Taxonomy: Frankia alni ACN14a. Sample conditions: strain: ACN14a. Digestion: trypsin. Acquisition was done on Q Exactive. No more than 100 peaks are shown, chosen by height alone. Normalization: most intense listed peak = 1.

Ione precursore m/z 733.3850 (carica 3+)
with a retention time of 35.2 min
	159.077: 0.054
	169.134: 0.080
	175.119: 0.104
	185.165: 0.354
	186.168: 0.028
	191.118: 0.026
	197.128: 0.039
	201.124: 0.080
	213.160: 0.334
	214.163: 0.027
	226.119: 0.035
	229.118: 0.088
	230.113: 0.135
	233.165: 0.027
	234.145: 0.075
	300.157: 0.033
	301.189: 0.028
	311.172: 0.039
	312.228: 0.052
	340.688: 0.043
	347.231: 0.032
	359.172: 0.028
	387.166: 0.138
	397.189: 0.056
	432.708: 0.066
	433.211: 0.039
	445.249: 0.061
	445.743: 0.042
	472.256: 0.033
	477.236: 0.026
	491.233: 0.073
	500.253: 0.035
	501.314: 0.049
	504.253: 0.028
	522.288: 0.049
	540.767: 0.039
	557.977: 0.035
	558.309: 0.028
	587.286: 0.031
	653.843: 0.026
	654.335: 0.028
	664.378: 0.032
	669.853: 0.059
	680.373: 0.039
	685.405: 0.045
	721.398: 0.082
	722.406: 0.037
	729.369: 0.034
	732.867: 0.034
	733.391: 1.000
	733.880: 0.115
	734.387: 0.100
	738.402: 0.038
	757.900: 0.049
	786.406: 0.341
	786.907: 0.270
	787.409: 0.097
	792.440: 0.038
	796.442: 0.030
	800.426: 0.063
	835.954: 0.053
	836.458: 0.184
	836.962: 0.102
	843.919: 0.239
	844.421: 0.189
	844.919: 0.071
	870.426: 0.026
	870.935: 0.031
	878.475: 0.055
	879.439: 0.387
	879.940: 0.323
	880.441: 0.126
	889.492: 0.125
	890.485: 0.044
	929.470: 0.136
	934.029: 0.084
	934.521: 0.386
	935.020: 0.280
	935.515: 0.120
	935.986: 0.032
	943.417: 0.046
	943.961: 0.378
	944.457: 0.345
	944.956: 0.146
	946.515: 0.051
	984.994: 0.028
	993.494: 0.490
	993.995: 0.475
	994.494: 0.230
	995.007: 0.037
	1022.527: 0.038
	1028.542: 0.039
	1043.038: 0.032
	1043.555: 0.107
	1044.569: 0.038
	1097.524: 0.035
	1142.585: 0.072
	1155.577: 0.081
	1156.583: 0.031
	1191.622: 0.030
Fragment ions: 175.119 [y1]; 501.314 [y5]; 664.378 [y6]; 721.398 [y7]; 792.440 [y8]; 889.492 [y9]; 445.249 [y9++]; 946.515 [y10]; 1043.555 [y11]; 522.288 [y11++]; 757.900 [y16++]; 786.406 [y17++]; 843.919 [y18++]; 879.439 [y19++]; 943.961 [y20++]; 993.494 [y21++]; 1043.038 [y22++]; 213.160 [b2]; 312.228 [b3]; 1155.577 [b12]; 870.426 [y19-H2O++]; 870.935 [y19-NH3++]; 185.165 [a2]; 201.124 [internal-VE-CO]; 226.119 [internal-GPA]; 229.118 [internal-VE]; 300.157 [internal-VEA]; 186.168 [a2 M+1]; 214.163 [b2 M+1]; 722.406 [y7 M+1]; 786.907 [y17++ M+1]; 787.409 [y17++ M+2]; 844.421 [y18++ M+1]; 844.919 [y18++ M+2]; 879.940 [y19++ M+1]; 880.441 [y19++ M+2]; 944.457 [y20++ M+1]; 944.956 [y20++ M+2]; 993.995 [y21++ M+1]; 994.494 [y21++ M+2]; 1156.583 [b12 M+1]
Top candidate: LVVEADGGSRGNPGPAGYGAVVR
Certainty: 0.99
Modifications: none
Molecular formula: C94H152N30O31
Monoisotopic mass: 2197.1240 Da
Mass error: +4.2 ppm
Species: Frankia alni
Residues the ladder does not order: G8-N12, G19-V22